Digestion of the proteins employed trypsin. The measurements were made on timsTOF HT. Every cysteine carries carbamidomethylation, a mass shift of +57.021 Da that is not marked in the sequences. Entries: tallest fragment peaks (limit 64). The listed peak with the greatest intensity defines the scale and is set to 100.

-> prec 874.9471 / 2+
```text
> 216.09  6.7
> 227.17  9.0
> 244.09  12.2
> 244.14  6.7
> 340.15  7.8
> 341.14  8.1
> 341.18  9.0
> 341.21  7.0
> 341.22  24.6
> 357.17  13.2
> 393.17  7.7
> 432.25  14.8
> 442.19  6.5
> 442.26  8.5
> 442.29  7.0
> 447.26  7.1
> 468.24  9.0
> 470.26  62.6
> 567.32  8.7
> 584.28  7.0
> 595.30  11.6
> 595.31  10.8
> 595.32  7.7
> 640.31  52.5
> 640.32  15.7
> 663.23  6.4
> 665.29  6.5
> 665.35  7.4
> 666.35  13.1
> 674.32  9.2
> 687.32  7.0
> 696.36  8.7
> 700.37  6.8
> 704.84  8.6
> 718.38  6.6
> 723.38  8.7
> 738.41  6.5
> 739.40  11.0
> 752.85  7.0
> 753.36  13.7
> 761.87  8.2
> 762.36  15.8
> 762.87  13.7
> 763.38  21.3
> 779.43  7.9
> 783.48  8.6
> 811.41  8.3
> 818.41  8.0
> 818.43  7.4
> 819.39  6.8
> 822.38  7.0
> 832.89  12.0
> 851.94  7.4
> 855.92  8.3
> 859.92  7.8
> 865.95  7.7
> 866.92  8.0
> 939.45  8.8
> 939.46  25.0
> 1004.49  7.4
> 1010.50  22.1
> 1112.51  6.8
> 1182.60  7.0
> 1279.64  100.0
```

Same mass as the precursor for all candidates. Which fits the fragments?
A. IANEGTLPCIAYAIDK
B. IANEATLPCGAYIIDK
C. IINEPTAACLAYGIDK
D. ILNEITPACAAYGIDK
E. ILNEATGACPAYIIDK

IINEPTAACLAYGIDK, labeled C. Count the b and y ions that match: 1 for A, 3 for B, 16 for C, 10 for D and 7 for E.

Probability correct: 99%
Interpreted peaks: 432.25 y4 | 595.31 y5 | 666.35 y6 | 779.43 y7 | 939.46 y8 | 1010.50 y9 | 1182.60 y11 | 1279.64 y12 | 640.32 y12(2+) | 704.84 y13(2+) | 761.87 y14(2+) | 818.41 y15(2+) | 341.22 b3 | 470.26 b4 | 567.32 b5 | 739.40 b7 | 753.36 y14-NH3(2+) | 865.95 parent-H2O(2+) | 442.19 int NEPT